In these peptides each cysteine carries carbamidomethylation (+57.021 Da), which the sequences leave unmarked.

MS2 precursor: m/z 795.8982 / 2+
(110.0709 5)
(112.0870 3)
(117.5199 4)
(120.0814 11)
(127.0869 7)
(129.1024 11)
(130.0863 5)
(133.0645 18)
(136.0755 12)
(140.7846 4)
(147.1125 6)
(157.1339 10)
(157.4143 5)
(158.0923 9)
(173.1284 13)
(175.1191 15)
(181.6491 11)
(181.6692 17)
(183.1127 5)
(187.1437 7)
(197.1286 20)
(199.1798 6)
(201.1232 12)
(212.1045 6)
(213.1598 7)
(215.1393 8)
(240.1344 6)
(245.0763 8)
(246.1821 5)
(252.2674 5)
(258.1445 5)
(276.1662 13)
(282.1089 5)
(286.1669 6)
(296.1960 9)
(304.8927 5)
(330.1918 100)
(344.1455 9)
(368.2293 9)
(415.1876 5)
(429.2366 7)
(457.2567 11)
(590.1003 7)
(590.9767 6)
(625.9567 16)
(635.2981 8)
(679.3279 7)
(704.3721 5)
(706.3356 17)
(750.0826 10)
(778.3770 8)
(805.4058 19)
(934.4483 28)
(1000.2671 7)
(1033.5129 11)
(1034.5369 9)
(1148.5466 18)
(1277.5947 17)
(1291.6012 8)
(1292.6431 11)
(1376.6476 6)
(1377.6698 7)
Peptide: ITVEDVEVAETETR [almost certain]
Mods: none
Chemical formula: C66H111N17O28
Monoisotopic mass: 1589.7784 Da
Explained intensity: 32%
Cleavages seen: 10 of 13
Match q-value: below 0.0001
Organism: Mycobacterium tuberculosis
Marked peaks: 934.4483 is y8+, 197.1286 is b2-H2O+, 805.4058 is y7+, 1148.5466 is y10+, 706.3356 is y6+, 1277.5947 is y11+, 175.1191 is y1+, 276.1662 is y2+, 1033.5129 is y9+, 158.0923 is y1-NH3+, 296.1960 is b3-H2O+, 344.1455 is int VED, 635.2981 is y5+, 215.1393 is b2+, 187.1437 is a2+, 1376.6476 is y12+, 112.0870 is R-NH3 immonium

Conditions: Source species: Mycobacterium tuberculosis H37Rv. The digestion used trypsin. Data acquired on Orbitrap Eclipse.